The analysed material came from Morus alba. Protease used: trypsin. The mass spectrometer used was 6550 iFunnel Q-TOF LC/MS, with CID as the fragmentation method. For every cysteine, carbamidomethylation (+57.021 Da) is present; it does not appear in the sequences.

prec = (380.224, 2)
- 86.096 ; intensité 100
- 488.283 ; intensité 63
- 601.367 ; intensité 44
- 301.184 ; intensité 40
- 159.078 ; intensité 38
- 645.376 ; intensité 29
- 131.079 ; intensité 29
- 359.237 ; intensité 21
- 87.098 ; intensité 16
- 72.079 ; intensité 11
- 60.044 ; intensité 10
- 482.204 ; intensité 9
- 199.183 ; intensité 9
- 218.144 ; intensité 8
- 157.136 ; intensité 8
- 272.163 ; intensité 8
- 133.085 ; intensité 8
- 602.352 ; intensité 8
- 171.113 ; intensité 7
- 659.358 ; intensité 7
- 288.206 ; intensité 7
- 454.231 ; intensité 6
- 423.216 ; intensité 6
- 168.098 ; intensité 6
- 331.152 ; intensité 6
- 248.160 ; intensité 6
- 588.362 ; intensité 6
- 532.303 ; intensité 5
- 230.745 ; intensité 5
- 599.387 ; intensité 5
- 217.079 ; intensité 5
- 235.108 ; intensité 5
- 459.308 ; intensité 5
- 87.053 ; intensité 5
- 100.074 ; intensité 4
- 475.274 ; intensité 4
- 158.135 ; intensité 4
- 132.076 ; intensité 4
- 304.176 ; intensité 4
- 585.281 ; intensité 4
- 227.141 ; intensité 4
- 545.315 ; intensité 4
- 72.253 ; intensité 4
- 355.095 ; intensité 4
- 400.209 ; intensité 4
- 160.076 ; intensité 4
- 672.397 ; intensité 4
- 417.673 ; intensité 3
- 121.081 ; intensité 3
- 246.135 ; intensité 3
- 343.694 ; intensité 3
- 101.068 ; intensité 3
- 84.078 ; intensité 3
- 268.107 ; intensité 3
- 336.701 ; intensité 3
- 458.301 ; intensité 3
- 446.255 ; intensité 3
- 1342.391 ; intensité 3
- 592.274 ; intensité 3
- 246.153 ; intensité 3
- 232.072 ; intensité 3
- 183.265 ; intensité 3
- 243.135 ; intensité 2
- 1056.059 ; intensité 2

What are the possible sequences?
SAIEAIR
Match confidence: 0.95

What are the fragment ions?
60.044: a1, 86.096: L/I immonium, 87.098: L/I immonium M+1, 159.078: b2, 243.135: internal-IE, 272.163: b3, 288.206: y2, 301.184: y5²⁺, 336.701: y6²⁺, 359.237: y3, 454.231: b5-H2O, 488.283: y4, 601.367: y5, 672.397: y6

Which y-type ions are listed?
y2, y3, y4, y5 and y6.

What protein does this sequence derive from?
Chaperone protein (L484_020994, W9R4N2, Morus notabilis), residues 221 to 227 (shared; other genes: 1).

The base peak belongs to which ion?
At m/z 86.096 the ion is L/I immonium, which denotes the immonium ion of leucine or isoleucine.

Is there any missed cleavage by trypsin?
Count: 0.